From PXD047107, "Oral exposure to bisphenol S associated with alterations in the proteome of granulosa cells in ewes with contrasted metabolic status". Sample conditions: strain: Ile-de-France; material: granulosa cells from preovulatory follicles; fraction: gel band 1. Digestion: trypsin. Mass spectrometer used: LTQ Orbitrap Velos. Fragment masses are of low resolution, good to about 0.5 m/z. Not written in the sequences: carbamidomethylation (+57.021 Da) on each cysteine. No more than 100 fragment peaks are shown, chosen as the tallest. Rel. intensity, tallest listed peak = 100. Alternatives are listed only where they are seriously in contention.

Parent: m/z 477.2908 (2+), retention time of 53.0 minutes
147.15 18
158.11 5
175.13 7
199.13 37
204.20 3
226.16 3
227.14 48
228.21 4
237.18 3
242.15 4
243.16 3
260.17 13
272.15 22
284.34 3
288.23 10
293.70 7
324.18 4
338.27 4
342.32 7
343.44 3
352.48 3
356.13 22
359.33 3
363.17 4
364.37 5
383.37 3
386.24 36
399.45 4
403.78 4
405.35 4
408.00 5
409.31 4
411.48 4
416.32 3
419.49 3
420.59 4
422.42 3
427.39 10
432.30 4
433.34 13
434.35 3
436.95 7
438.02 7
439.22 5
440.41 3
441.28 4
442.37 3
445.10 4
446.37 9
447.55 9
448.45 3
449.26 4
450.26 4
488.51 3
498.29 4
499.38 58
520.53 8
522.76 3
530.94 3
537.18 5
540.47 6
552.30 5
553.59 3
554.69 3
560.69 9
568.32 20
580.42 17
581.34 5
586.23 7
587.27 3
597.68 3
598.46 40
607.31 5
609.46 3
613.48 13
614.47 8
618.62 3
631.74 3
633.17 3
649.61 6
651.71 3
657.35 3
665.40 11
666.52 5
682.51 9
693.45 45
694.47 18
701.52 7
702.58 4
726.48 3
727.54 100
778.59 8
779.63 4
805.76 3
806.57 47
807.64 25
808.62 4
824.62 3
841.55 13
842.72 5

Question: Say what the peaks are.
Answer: 175.13 y1, 272.15 y2, 386.24 y3, 499.38 y4, 598.46 y5, 727.54 y6, 227.14 b2, 356.13 b3, 568.32 b5, 682.51 b6, 338.27 b3-18, 665.40 b6-17, 199.13 a2, 666.52 b6-17 iso1

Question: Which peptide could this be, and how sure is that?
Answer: LLEVLNPR - firm, 99%

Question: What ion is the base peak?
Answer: The ion observed at m/z 727.54 is y6. It represents the last 6 residues (EVLNPR), charge 1+.

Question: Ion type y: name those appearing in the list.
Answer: y1, y2, y3, y4, y5 and y6.

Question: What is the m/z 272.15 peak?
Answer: m/z 272.15, ion y2, the last 2 residues (PR), charge 1+.